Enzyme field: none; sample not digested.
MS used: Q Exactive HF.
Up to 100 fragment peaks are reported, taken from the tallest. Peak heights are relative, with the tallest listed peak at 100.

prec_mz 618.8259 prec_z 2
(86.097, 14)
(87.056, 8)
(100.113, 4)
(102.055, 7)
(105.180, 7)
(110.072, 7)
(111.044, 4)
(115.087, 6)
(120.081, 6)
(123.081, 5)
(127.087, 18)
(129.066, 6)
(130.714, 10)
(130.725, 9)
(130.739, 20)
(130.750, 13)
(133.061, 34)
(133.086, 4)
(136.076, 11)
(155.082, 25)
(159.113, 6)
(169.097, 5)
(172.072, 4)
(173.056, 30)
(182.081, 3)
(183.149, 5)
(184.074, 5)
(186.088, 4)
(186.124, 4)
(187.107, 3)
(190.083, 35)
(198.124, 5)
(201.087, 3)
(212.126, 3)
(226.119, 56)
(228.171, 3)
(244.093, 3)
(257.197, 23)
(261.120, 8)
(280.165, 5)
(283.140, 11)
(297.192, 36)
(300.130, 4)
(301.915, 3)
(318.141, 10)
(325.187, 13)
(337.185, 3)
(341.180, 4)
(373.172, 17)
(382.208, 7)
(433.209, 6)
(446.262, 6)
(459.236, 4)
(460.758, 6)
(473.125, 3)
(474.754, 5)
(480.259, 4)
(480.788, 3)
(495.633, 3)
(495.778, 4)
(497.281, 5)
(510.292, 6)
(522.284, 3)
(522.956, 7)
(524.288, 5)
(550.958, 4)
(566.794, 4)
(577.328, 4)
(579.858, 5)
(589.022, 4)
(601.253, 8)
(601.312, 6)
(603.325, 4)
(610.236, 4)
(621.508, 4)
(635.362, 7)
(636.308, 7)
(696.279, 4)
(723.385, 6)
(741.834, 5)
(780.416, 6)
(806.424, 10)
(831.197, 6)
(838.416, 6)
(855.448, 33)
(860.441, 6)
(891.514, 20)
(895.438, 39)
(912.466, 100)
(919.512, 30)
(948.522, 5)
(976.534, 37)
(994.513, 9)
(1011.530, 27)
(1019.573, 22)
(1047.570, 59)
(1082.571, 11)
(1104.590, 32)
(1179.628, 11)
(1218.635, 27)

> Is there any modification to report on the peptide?
No modification to report.

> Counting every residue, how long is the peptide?
Its length is 14 residues.

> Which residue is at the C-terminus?
Asparagine (N)

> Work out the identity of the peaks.
immonium L/I at 86.097; immonium N at 87.056; a_2 at 127.087; int. GA at 129.066; y_1 at 133.061; b_2 at 155.082; int. PA at 169.097; y_2-H2O at 172.072; y_2-NH3 at 173.056; int. GAG at 186.088; y_2 at 190.083; a_3 at 198.124; b_3 at 226.119; y_3-NH3 at 244.093; y_3 at 261.120; a_4 at 297.192; y_4-H2O at 300.130; y_4 at 318.141; b_4 at 325.187; b_5 at 382.208; b_11-NH3(2+) at 480.259; b_12(2+) at 524.288; b_7 at 635.362; b_9 at 806.424; y_9-NH3 at 838.416; y_9 at 855.448; a_10 at 891.514; y_10-NH3 at 895.438; y_10 at 912.466; b_10 at 919.512; b_11 at 976.534; y_11-NH3 at 994.513; y_11 at 1011.530; a_12 at 1019.573; b_12 at 1047.570; y_12 at 1082.571; b_13 at 1104.590; y_13 at 1179.628

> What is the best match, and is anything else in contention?
GPAVGPRGNLGAGN, probability 99%

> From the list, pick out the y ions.
y1, y2, y3, y4, y9, y10, y11, y12 and y13.

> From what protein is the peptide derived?
Matrin-3 (MATR3, P43243), residues 367 to 380.

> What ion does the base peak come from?
The peak at m/z 912.466 comes from y_10, that is, the last 10 residues (GPRGNLGAGN), charge 1+.